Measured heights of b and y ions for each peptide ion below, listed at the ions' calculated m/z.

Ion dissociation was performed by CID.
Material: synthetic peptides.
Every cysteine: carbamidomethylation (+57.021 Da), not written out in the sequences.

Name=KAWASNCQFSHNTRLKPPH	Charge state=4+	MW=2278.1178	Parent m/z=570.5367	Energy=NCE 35
#Product m/z | Int. | ion
200.139 | 2 | b2
253.130 | 1 | y2
321.523 | 1 | y8^3
329.669 | 5 | b6^2
350.182 | 13 | y3
386.219 | 4 | b3
396.220 | 4 | y10^3
409.684 | 7 | b7^2
424.759 | 3 | y7^2
439.865 | 2 | b11^3
445.242 | 6 | y11^3
457.256 | 9 | b4
473.714 | 4 | b8^2
478.277 | 2 | y4
481.780 | 12 | y8^2
487.928 | 2 | y12^3
511.561 | 2 | b13^3
541.272 | 14 | y13^3
544.288 | 8 | b5
547.248 | 2 | b9^2
550.310 | 19 | y9^2
563.595 | 7 | b14^3
579.286 | 2 | y14^3
590.764 | 2 | b10^2
591.361 | 1 | y5
593.826 | 37 | y10^2
608.297 | 18 | y15^3
631.976 | 31 | y16^3
643.988 | 8 | b16^3
658.331 | 12 | b6
659.293 | 5 | b11^2
667.360 | 60 | y11^2
676.339 | 5 | b17^3
694.003 | 53 | y17^3
708.690 | 29 | b18^3
716.315 | 7 | b12^2
717.682 | 100 | y18^3
731.389 | 10 | y12^2
747.462 | 1 | y6
766.839 | 1 | b13^2
811.404 | 8 | y13^2
818.361 | 3 | b7
868.426 | 4 | y14^2
901.431 | 3 | b15^2
911.942 | 11 | y15^2
946.420 | 5 | b8
947.460 | 15 | y16^2
962.553 | 2 | y8
965.479 | 7 | b16^2
$$$$

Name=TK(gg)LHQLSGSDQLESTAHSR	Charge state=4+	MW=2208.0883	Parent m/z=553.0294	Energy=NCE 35
#Product m/z | Int. | ion
175.119 | 2 | y1
200.109 | 2 | y3^2
235.627 | 2 | y4^2
262.151 | 8 | y2
263.128 | 2 | y7^3
286.151 | 4 | y5^2
297.672 | 3 | b4^2
329.667 | 16 | y6^2
343.509 | 2 | y9^3
344.193 | 12 | b2
356.193 | 1 | b9^3
361.701 | 28 | b5^2
381.851 | 3 | y10^3
394.188 | 8 | y7^2
399.210 | 21 | y3
410.862 | 3 | y11^3
418.243 | 42 | b6^2
429.869 | 2 | y12^3
437.221 | 2 | b11^3
450.730 | 8 | y8^2
457.277 | 6 | b3
458.880 | 14 | y13^3
461.759 | 21 | b7^2
470.247 | 23 | y4
474.916 | 5 | b12^3
490.270 | 21 | b8^2
496.574 | 8 | y14^3
514.760 | 12 | y9^2
517.930 | 13 | b13^3
533.786 | 42 | b9^2
539.261 | 49 | y15^3
546.941 | 3 | b14^3
571.295 | 16 | y5
572.273 | 13 | y10^2
580.623 | 2 | b15^3
584.947 | 11 | y16^3
591.299 | 23 | b10^2
594.336 | 24 | b4
604.302 | 2 | b16^3
615.789 | 7 | y11^2
622.642 | 100 | y17^3
644.300 | 48 | y12^2
649.989 | 8 | b17^3
655.328 | 75 | b11^2
658.327 | 44 | y6
679.000 | 15 | b18^3
687.816 | 66 | y13^2
703.354 | 19 | y18^3
711.870 | 16 | b12^2
722.394 | 7 | b5
744.358 | 48 | y14^2
776.392 | 11 | b13^2
787.369 | 26 | y7
808.387 | 10 | y15^2
819.908 | 1 | b14^2
835.478 | 4 | b6
870.432 | 1 | b15^2
900.453 | 4 | y8
905.950 | 1 | b16^2
922.510 | 2 | b7
$$$$

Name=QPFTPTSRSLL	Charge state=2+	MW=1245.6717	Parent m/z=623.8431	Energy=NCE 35
#Product m/z | Int. | ion
387.229 | 14 | y7^2
437.753 | 10 | y8^2
458.238 | 7 | b8^2
488.319 | 3 | y4
511.287 | 10 | y9^2
558.296 | 7 | b10^2
575.351 | 10 | y5
773.452 | 100 | y7
874.499 | 7 | y8
1021.568 | 3 | y9
$$$$

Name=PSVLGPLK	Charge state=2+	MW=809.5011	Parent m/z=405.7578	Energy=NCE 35
#Product m/z | Int. | ion
147.113 | 14 | y1
185.092 | 33 | b2
207.639 | 2 | y4^2
260.197 | 5 | y2
284.160 | 26 | b3
313.715 | 1 | y6^2
357.250 | 8 | y3
397.245 | 44 | b4
414.271 | 58 | y4
454.266 | 7 | b5
527.355 | 75 | y5
551.319 | 13 | b6
626.424 | 100 | y6
664.403 | 16 | b7
713.456 | 78 | y7
$$$$

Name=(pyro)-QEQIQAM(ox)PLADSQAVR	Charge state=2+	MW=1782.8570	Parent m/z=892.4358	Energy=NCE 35
#Product m/z | Int. | ion
345.224 | 3 | y3
369.140 | 12 | b3
473.283 | 2 | y4
482.225 | 11 | b4
560.315 | 6 | y5
610.283 | 10 | b5
651.827 | 4 | y12^2
675.342 | 25 | y6
681.320 | 44 | b6
708.369 | 3 | y13^2
746.379 | 15 | y7
772.398 | 2 | y14^2
828.356 | 63 | b7
859.463 | 5 | y8
956.516 | 100 | y9
1038.492 | 6 | b9
1103.551 | 23 | y10
1109.530 | 10 | b10
1174.589 | 16 | y11
1224.557 | 2 | b11
1302.647 | 10 | y12
1311.589 | 2 | b12
1439.647 | 1 | b13
1510.684 | 3 | b14
1609.753 | 15 | b15
$$$$

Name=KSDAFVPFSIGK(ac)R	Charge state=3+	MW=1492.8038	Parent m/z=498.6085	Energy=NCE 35
#Product m/z | Int. | ion
173.116 | 3 | y2^2
175.119 | 3 | y1
201.603 | 3 | b4^2
258.169 | 10 | y4^2
301.685 | 15 | y5^2
324.671 | 15 | b6^2
331.161 | 1 | b3
345.224 | 6 | y2
373.198 | 14 | b7^2
375.219 | 1 | y6^2
402.246 | 100 | y3
423.745 | 88 | y7^2
446.732 | 11 | b8^2
473.279 | 12 | y8^2
490.248 | 44 | b9^2
515.330 | 33 | y4
546.790 | 63 | b10^2
549.267 | 41 | b5
575.301 | 7 | b11^2
582.332 | 1 | y10^2
602.362 | 21 | y5
639.846 | 3 | y11^2
648.335 | 96 | b6
660.353 | 4 | b12^2
683.362 | 4 | y12^2
749.430 | 4 | y6
846.483 | 9 | y7
892.456 | 8 | b8
979.488 | 8 | b9
$$$$

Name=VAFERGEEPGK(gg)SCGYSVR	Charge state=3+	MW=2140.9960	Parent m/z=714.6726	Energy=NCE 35
#Product m/z | Int. | ion
274.187 | 1 | y2
318.181 | 1 | b3
361.219 | 7 | y3
447.224 | 1 | b4
459.719 | 1 | b8^2
508.246 | 4 | b9^2
524.283 | 4 | y4
535.756 | 7 | y8^2
536.757 | 3 | b10^2
564.267 | 4 | y9^2
581.304 | 13 | y5
603.325 | 4 | b5
612.793 | 100 | y10^2
657.826 | 45 | b11^2
660.346 | 5 | b6
677.314 | 45 | y11^2
701.341 | 6 | b12^2
741.335 | 18 | y6
741.836 | 6 | y12^2
770.346 | 3 | y13^2
781.357 | 4 | b13^2
789.389 | 16 | b7
809.868 | 3 | b14^2
828.367 | 57 | y7
848.397 | 8 | y14^2
891.399 | 4 | b15^2
912.918 | 9 | y15^2
918.432 | 87 | b8
934.915 | 1 | b16^2
984.449 | 3 | b17^2
986.453 | 34 | y16^2
1015.484 | 2 | b9
1021.971 | 11 | y17^2
1070.505 | 2 | y8
1072.506 | 6 | b10
1127.526 | 3 | y9
1224.579 | 2 | y10
$$$$